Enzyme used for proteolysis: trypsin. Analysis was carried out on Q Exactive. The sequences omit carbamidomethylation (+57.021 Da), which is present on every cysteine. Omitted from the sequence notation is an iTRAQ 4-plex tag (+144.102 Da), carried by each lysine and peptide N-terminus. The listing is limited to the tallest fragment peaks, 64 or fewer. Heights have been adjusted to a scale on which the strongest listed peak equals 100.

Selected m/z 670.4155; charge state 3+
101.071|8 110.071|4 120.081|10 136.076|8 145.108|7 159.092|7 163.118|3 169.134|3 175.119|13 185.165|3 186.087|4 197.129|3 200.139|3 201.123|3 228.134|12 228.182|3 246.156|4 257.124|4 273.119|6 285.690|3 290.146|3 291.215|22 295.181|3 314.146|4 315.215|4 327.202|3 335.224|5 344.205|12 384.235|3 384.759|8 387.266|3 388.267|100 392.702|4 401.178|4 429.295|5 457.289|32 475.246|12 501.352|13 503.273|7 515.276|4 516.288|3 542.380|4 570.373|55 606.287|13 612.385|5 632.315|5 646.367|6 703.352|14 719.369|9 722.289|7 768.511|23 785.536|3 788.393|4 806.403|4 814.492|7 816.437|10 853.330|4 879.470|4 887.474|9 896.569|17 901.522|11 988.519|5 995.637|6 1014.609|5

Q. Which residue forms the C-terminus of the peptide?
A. K (lysine).

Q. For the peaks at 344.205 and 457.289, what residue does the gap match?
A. Measured gap 113.084 versus residue mass 113.084: a match to leucine or isoleucine (L/I).

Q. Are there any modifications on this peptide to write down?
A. No reportable modification.

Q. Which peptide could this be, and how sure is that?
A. AQILVVQVISGQQLPK 0.99

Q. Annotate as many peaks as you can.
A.
291.215 y1
388.267 y2
501.352 y3
814.492 y6
901.522 y7
1014.609 y8
344.205 b2
457.289 b3
570.373 b4
768.511 b6
896.569 b7
995.637 b8
612.385 y4-17
429.295 a3
542.380 a4
186.087 int. GQ
200.139 int. VQ-28
201.123 int. IS
228.134 int. VQ
257.124 int. QQ
273.119 int. SGQ
314.146 int. GQQ
327.202 int. VVQ
401.178 int. SGQQ
101.071 immonium Q
145.108 tag ion

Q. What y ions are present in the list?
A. y1, y2, y3, y6, y7 and y8.